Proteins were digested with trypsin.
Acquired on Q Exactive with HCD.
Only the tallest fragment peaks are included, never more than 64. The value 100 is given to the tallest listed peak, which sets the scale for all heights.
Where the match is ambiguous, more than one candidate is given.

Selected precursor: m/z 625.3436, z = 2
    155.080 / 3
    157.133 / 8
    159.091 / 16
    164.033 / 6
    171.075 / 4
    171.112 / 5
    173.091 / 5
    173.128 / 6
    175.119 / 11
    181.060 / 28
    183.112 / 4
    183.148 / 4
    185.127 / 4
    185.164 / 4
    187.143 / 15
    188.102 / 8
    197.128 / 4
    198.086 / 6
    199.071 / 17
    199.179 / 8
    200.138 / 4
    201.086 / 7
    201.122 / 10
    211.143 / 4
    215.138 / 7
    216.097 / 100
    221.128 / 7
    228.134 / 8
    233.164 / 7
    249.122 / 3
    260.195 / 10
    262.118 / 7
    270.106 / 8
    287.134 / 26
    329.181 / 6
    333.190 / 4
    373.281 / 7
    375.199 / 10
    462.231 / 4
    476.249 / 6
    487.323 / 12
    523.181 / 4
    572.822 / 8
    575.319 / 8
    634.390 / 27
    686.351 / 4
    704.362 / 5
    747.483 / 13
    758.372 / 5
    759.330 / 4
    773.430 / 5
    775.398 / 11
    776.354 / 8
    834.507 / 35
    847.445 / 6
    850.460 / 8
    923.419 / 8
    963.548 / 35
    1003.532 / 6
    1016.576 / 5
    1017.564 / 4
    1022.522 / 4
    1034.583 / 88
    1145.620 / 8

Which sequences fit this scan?
SQAESIFNLIK
Conf.: 0.99

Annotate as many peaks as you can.
  173.09 int. AE-CO
  173.13 int. SI-CO
  183.11 int. SI-H2O
  188.10 a2
  198.09 b2-H2O
  199.07 b2-NH3
  200.14 int. NL-CO
  201.09 int. AE
  201.12 int. SI
  216.10 b2
  228.13 int. NL
  260.20 y2
  262.12 int. FN
  270.11 b3-NH3
  287.13 b3
  373.28 y3
  375.20 int. IFN
  462.23 int. SIFN
  487.32 y4
  572.82 y10-H2O++
  634.39 y5
  834.51 y7
  963.55 y8
  1016.58 y9-H2O
  1017.56 y9-NH3
  1034.58 y9
  1145.62 y10-NH3

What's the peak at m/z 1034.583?
The peak at m/z 1034.583 belongs to y9, i.e. the last 9 residues (AESIFNLIK), charge 1+.

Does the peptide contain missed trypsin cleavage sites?
No site was missed.

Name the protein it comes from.
Importin-5 (LOC104238646, A0A1U7XKF3, Nicotiana sylvestris), residues 40 to 50; the same sequence is also encoded elsewhere (other genes: 5).